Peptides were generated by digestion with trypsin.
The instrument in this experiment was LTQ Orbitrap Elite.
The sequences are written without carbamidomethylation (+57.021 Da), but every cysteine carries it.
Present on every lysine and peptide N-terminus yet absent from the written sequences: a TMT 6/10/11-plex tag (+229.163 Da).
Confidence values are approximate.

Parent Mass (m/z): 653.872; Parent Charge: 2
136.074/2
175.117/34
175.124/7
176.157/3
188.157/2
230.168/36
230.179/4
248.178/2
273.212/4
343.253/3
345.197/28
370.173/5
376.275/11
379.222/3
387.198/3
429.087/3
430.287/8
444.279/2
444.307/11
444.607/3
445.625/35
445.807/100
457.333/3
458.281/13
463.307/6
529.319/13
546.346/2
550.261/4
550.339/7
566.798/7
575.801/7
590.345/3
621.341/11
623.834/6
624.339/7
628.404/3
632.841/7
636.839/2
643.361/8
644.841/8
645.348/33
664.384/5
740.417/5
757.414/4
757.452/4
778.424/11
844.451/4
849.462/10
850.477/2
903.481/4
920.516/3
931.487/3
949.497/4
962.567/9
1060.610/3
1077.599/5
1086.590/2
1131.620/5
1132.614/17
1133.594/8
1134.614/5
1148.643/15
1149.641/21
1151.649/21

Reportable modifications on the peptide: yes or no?
Modifications to report: none.

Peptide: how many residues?
8 residues in total.

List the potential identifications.
DLANNSSK
ID confidence: 99%

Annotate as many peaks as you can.
b1 345.197
y1 376.275
a2 430.287
b2 458.281
y2 463.307
b3 529.319
y3 550.339
b4 643.361
y4 664.384
y5 778.424
y6 849.462

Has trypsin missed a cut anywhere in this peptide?
Count: 0.

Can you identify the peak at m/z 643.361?
The peak at m/z 643.361 belongs to b4, i.e. the first 4 residues (DLAN), charge 1+.

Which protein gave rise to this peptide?
Trifunctional enzyme subunit alpha, mitochondrial (Hadha, Q64428), residues 752 to 759.

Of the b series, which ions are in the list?
b1, b2, b3 and b4.